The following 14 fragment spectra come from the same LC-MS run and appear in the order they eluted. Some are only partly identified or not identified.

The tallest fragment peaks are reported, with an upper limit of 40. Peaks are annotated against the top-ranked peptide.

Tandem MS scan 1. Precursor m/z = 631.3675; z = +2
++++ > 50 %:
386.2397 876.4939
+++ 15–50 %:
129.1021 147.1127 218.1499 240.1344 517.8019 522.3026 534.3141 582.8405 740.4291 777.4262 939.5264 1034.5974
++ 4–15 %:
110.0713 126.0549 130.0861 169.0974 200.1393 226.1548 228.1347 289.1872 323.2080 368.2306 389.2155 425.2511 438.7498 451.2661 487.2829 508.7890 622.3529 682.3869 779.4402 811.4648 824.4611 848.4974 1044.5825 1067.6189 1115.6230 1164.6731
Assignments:
147.11: y1
487.28: y4
824.46: y7
1034.60: y9
517.80: y9^2+
228.13: b2
1115.62: b10
129.10: y1-H2O
130.09: y1-NH3
200.14: a2
110.07: Imm-H
Likeliest peptide: INPLSIHPDKK
Probability correct: 90%
Runners-up: nothing close

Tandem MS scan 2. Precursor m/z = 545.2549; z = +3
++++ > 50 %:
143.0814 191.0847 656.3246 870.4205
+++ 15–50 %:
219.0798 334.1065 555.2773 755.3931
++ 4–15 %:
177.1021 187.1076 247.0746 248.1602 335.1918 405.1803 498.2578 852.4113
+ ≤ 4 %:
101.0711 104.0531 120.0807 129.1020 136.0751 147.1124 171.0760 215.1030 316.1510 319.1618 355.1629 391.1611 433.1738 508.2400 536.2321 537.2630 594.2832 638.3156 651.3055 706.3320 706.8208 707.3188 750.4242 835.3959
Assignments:
750.42: y6
537.26: y9^2+
594.28: y11^2+
651.31: y12^2+
706.33: y13-H2O^2+
706.82: y13-NH3^2+
177.10: a2
101.07: Imm-Q
120.08: Imm-F
136.08: Imm-Y
707.32: y13-NH3^2+ iso1
Likeliest peptide: GFQNGGCGYGDFKKR
Probability correct: 90%
Runners-up: nothing close
Further peaks fit a co-eluting peptide: SMDVTGYSTK/2 at m/z 544.75, with y1 147.11, b2 219.08, y2 248.16, b3 334.11, y3 335.19, b4 433.17, y4 498.26, y5 555.28, y6 656.32, y7 755.39, y8 870.42

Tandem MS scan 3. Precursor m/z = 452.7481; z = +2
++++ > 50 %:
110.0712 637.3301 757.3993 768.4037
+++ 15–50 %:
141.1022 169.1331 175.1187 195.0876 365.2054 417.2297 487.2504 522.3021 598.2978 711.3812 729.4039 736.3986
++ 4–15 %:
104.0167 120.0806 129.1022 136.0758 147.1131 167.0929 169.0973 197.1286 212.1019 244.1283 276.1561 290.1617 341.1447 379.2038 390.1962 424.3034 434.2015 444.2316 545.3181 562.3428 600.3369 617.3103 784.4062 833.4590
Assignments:
175.12: y1
522.30: y4
637.33: y5
736.40: y6
833.46: y7
417.23: y7^2+
169.10: b2
141.10: a2
444.23: precursor-NH3^2+
120.08: Imm-F
Likeliest peptide: APVDSFIR
Probability correct: 99%
Runners-up: nothing close

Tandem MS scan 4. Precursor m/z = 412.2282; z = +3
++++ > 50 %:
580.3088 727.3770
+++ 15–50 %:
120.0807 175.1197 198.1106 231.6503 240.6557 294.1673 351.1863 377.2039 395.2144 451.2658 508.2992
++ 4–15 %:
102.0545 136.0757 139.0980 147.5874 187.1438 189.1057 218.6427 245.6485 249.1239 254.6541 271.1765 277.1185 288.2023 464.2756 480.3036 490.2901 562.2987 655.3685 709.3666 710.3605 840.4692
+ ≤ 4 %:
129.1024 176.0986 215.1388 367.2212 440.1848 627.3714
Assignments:
175.12: y1
288.20: y2
451.27: y3
580.31: y4
727.38: y5
840.47: y6
294.17: b2
147.59: b2^2+
395.21: b3
198.11: b3^2+
508.30: b4
254.65: b4^2+
655.37: b5
271.18: y2-NH3
562.30: y4-H2O
709.37: y5-H2O
377.20: b3-H2O
189.11: b3-H2O^2+
490.29: b4-H2O
245.65: b4-H2O^2+
367.22: a3
480.30: a4
627.37: a5
187.14: internal-TI-CO
215.14: internal-TI
249.12: internal-FE-CO
277.12: internal-FE
440.18: internal-FEY
102.05: Imm-E
120.08: Imm-F
136.08: Imm-Y
Likeliest peptide: RHTIFEYLR
Probability correct: 99%
Runners-up: nothing close

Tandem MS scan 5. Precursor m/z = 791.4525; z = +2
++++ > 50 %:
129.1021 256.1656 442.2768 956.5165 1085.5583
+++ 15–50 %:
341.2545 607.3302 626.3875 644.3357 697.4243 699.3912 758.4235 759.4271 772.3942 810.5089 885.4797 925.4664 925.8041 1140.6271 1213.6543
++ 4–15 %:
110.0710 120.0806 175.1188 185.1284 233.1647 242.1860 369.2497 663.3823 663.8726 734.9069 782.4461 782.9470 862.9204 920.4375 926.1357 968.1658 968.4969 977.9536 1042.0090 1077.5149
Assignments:
175.12: y1
442.28: y4
644.34: y6
772.39: y7
885.48: y8
956.52: y9
1085.56: y10
1213.65: y11
607.33: y11^2+
663.87: y12^2+
699.39: y13^2+
734.91: y14^2+
185.13: b2
256.17: b3
369.25: b4
626.39: b6
697.42: b7
810.51: b8
1140.63: b11
341.25: a4
782.45: precursor-H2O^2+
242.19: internal-LK
782.95: precursor-H2O^2+ iso1
Likeliest peptide: LAALKEAIQSDPLGR
Probability correct: 99%
Runners-up: nothing close

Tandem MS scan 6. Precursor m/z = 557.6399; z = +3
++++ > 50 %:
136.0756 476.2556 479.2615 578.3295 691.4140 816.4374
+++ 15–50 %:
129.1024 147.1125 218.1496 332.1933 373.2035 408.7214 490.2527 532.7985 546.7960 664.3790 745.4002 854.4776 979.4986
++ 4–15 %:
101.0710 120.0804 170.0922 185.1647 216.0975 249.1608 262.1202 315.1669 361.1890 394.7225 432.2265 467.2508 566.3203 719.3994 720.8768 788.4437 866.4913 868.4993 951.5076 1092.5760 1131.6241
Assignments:
147.11: y1
218.15: y2
332.19: y3
479.26: y4
578.33: y5
691.41: y6
854.48: y7
745.40: b6
373.20: b6^2+
816.44: b7
408.72: b7^2+
979.50: b8
490.25: b8^2+
1092.58: b9
546.80: b9^2+
129.10: y1-H2O
315.17: y3-NH3
788.44: a7
951.51: a8
262.12: internal-FN
361.19: internal-VFN
432.23: internal-VFNA
120.08: Imm-F
136.08: Imm-Y
Likeliest peptide: TKRPFDAYLVFNAK with an M+1 precursor
Probability correct: 90%
Runners-up: nothing close

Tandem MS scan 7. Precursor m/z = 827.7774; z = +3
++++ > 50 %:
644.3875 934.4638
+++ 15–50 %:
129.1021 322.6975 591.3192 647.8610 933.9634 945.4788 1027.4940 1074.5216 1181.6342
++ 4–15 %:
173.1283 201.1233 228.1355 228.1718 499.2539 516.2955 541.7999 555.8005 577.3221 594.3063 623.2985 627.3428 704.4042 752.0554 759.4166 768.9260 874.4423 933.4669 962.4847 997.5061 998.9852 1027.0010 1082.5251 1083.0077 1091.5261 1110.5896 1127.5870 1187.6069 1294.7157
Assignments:
644.39: y5
322.70: y5^2+
759.42: y6
874.44: y7
945.48: y8
1074.52: y9
1187.61: y10
594.31: y10^2+
1127.59: y20^2+
752.06: y20^3+
228.17: b2
997.51: b9
499.25: b9^2+
1110.59: b10
555.80: b10^2+
1181.63: b11
591.32: b11^2+
1294.72: b12
647.86: b12^2+
704.40: b13^2+
768.93: b14^2+
129.10: y1-H2O
Likeliest peptide: VKFIAHDADLALLEADDPRPFK
Probability correct: 90%
Runners-up: nothing close

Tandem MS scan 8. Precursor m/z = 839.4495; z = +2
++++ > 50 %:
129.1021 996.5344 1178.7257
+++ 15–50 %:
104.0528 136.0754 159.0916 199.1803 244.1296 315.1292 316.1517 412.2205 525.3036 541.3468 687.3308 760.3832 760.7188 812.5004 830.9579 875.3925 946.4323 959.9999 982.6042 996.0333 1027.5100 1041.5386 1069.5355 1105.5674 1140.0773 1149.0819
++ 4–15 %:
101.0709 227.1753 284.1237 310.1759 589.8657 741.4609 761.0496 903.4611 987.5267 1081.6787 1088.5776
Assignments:
1088.58: y10
129.10: y1-H2O
159.09: Imm-W
Likeliest peptide: FESLLAKADAWVAEK
Probability correct: 60%
Runners-up: ARSFHDLTLPHANAK [5%]; another sequence or form [35%]
Different peptides fit this precursor.
Further peaks fit a co-eluting peptide: QGEWPVGIATVPAVVR/2 at m/z 839.97, with b3 315.13, y5 541.35, y7 741.46, y8 812.50, y10 982.60, y11 1081.68, y12 1178.73

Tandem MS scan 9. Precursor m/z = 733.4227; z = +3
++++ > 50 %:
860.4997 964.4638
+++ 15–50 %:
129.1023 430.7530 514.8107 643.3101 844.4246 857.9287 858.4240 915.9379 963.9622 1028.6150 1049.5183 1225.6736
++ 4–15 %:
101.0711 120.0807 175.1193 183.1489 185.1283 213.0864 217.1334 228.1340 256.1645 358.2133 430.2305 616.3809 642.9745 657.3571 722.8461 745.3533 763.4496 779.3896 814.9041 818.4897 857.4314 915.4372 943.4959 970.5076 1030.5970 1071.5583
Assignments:
175.12: y1
616.38: y5
763.45: y6
860.50: y7
430.75: y7^2+
1030.60: y9
185.13: b2
256.16: b3
1225.67: b13
358.21: y3-NH3
430.23: internal-AEKT
101.07: Imm-Q
120.08: Imm-F
Likeliest peptide: LAALAEKTALDAGIPFQLTVR
Probability correct: 90%
Runners-up: nothing close

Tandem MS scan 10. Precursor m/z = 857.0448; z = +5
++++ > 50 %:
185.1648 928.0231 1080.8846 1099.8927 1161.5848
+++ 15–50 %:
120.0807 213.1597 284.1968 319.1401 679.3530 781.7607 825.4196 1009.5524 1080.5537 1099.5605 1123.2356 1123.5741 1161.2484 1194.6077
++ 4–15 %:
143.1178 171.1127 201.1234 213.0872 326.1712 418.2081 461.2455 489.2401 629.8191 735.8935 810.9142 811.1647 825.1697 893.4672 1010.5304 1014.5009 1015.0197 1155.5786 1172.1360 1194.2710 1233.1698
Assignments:
629.82: y11^2+
679.35: y12^2+
735.89: y13^2+
893.47: y16^2+
1233.17: y23^2+
1080.55: y29^3+
1099.56: y30^3+
1123.24: y31^3+
1161.25: y32^3+
1194.27: y33^3+
213.16: b2
284.20: b3
185.16: a2
319.14: internal-NGF
418.21: internal-VNGF
120.08: Imm-F
1080.88: y29^3+ iso1
1099.89: y30^3+ iso1
1123.57: y31^3+ iso1
1161.58: y32^3+ iso1
1194.61: y33^3+ iso1
Likeliest peptide: IVAVNGFVNAGPDFYDHPKVLNGASDLLVEAFGEIGRHSR
Probability correct: 90%
Runners-up: nothing close

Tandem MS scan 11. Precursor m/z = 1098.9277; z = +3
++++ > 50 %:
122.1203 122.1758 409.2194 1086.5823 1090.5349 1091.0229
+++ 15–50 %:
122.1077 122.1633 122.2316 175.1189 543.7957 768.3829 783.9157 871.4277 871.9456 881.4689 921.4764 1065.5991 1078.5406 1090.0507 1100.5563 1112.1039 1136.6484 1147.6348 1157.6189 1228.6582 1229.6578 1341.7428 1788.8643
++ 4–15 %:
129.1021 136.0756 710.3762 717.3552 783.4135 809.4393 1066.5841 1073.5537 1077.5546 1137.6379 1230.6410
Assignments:
1086.58: y10
543.80: y10^2+
1157.62: y11
1228.66: y12
1341.74: y13
1073.55: b10
871.43: b16^2+
129.10: y1-H2O
1229.66: y12 iso1
Likeliest peptide: LTMELELTAAPEGKEQVLLAAPEGELLAVMK
Probability correct: 60%
Runners-up: another sequence or form [40%]

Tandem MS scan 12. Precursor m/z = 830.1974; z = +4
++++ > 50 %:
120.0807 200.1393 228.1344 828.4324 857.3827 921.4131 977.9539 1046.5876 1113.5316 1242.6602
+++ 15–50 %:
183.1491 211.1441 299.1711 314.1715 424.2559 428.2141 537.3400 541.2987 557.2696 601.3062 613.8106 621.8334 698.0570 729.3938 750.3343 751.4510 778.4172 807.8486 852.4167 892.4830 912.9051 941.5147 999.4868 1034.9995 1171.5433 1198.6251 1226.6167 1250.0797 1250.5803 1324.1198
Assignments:
828.43: y7
941.51: y8
1242.66: y11
621.83: y11^2+
778.42: y14^2+
1046.59: y19^2+
698.06: y19^3+
852.42: b7
999.49: b8
1113.53: b9
557.27: b9^2+
1226.62: b10
613.81: b10^2+
1198.63: a10
183.15: internal-IP-CO
211.14: internal-IP
314.17: internal-VDV
424.26: internal-PLVN
537.34: internal-PLVNL
120.08: Imm-F
Likeliest peptide: FIRFCNAFNIPLVNLVDVPGFLPGKNQER
Probability correct: 90%
Runners-up: nothing close
Further peaks fit a co-eluting peptide: NLAEIMFGTSDALIQVDMSEYMEKHTTSR/4 at m/z 830.14, with b2 228.13, b3 299.17, b4 428.21, b5 541.30, y5 601.31, b12 1250.58

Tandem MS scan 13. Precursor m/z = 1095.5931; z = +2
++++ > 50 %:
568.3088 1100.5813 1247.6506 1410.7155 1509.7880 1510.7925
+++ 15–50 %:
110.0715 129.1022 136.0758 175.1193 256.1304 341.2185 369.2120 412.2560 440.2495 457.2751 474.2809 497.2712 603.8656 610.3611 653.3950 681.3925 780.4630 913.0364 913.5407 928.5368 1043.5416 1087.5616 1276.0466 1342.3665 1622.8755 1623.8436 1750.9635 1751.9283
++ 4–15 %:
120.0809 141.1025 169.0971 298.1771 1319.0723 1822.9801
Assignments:
175.12: y1
474.28: y3
928.54: y7
1100.58: y9
1247.65: y10
1410.72: y11
1509.79: y12
1622.88: y13
169.10: b2
256.13: b3
369.21: b4
440.25: b5
568.31: b6
681.39: b7
780.46: b8
141.10: a2
341.22: a4
412.26: a5
653.40: a7
298.18: internal-PSL
497.27: internal-PSLAQ
120.08: Imm-F
136.08: Imm-Y
1510.79: y12 iso1
Likeliest peptide: APSLAQIVYFGDVQNLWIR
Probability correct: 99%
Runners-up: nothing close

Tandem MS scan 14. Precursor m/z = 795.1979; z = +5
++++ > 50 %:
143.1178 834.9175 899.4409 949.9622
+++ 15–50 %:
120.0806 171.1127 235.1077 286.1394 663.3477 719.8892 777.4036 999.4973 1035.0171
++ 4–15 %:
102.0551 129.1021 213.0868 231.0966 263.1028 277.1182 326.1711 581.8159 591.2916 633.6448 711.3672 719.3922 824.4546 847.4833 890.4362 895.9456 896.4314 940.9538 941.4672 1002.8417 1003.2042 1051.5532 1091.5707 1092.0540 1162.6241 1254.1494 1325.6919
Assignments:
591.29: y5
719.39: y6
847.48: y7
1162.62: y10
581.82: y10^2+
1325.69: y11
663.35: y11^2+
719.89: y12^2+
777.40: y13^2+
834.92: y14^2+
899.44: y15^2+
949.96: y16^2+
633.64: y16^3+
999.50: y17^2+
1035.02: y18^2+
1091.57: y19^2+
1254.15: y22^2+
1051.55: y27^3+
171.11: b2
286.14: b3
890.44: y15-H2O^2+
940.95: y16-H2O^2+
143.12: a2
213.09: internal-PD
231.10: internal-TE
235.11: internal-DF-CO
263.10: internal-DF
277.12: internal-FE
326.17: internal-PDI
102.06: Imm-E
120.08: Imm-F
Likeliest peptide: GLDFEEEFLQEKPDILAVTEDDLYSDIKKELCAR
Probability correct: 99%
Runners-up: nothing close

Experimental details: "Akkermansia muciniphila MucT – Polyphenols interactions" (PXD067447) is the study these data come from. The sample was taken from Akkermansia muciniphila ATCC BAA-835. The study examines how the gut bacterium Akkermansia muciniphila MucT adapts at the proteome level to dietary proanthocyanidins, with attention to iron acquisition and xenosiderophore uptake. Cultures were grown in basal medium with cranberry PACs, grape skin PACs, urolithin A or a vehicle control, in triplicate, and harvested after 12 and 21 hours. Cell pellets lysed by sonication in Tris buffer, proteins reduced, alkylated and trypsin digested; peptides analysed by nanoLC-MS/MS on an nLC1000 with an Orbitrap Exploris 480. enzyme=trypsin. The peptide ions were fragmented by HCD; the mass spectrometer was Orbitrap Exploris 480.